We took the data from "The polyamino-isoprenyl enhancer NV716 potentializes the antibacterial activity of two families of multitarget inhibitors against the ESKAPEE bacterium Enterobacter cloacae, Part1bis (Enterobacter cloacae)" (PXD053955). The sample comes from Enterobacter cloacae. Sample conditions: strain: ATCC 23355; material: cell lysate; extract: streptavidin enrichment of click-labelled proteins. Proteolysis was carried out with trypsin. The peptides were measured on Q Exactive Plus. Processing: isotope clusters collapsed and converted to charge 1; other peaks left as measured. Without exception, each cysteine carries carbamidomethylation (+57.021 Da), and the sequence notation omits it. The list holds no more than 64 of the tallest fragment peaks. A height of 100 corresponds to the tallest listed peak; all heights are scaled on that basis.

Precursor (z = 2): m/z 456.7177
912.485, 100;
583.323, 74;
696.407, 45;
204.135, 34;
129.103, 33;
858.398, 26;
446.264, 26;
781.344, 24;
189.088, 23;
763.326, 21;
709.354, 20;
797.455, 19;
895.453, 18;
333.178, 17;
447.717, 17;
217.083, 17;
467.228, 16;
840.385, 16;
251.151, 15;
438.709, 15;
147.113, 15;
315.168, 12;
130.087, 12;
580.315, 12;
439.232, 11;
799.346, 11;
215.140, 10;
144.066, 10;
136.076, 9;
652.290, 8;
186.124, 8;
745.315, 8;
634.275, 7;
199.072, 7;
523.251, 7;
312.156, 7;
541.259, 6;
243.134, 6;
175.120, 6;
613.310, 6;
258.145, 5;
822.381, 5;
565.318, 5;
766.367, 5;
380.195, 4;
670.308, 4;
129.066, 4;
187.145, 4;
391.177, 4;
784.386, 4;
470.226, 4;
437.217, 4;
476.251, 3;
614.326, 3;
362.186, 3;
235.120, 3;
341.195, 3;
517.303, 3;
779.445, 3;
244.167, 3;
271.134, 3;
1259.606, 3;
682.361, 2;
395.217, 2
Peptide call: IEEALGEK with an aluminium ion in place of three protons (+23.958 Da) (unlocalised)
Match probability: 0.90
Annotated peaks: 147.113: y1 | 333.178: y3 | 446.264: y4 | 517.303: y5 | 670.308: y6 | 799.346: y7 | 243.134: b2 | 129.103: y1-18 | 130.087: y1-17 | 258.145: y2-18 | 315.168: y3-18 | 652.290: y6-18 | 781.344: y7-18 | 391.177: y7-18^2+ | 215.140: a2 | 447.717: prec-18^2+